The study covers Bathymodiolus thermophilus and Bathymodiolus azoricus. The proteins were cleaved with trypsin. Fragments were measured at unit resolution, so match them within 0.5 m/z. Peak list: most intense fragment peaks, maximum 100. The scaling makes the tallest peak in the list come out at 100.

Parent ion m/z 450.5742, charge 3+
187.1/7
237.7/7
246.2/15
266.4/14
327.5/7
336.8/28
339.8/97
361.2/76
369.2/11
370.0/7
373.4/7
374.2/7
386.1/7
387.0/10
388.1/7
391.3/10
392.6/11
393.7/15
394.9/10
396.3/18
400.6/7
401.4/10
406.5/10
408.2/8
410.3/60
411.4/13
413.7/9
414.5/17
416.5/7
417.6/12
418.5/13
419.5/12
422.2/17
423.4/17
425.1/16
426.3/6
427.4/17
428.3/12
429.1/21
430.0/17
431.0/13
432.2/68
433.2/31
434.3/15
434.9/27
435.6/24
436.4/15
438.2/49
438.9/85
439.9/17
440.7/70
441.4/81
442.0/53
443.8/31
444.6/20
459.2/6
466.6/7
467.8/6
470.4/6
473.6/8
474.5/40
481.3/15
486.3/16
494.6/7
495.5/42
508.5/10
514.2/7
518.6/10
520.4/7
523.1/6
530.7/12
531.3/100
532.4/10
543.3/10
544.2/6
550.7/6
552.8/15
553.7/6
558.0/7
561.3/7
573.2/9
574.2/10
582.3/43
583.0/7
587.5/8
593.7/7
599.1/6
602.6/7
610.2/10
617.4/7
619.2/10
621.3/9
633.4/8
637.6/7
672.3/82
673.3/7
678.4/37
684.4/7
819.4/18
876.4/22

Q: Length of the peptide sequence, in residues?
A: The peptide has 12 residues.

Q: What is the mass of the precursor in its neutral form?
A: Mass (neutral) 1348.701 Da, computed as (m/z − 1.00728) × 3.

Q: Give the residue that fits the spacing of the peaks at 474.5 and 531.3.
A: A gap of 56.8 fits glycine (G), residue mass 57.0.

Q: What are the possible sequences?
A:
- SVKDIEFGIDAR [firm]

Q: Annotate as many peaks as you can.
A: b2 (187.1), y4++ (237.7), y2 (246.2), b6++ (336.8), y6++ (339.8), y3 (361.2), b7++ (410.3), b8++ (438.9), y4 (474.5), b9++ (495.5), y5 (531.3), y5 M+1 (532.4), b5 (543.3), b10++ (552.8), y10++ (582.3), b6 (672.3), b6 M+1 (673.3), y6 (678.4), b7 (819.4), b8 (876.4)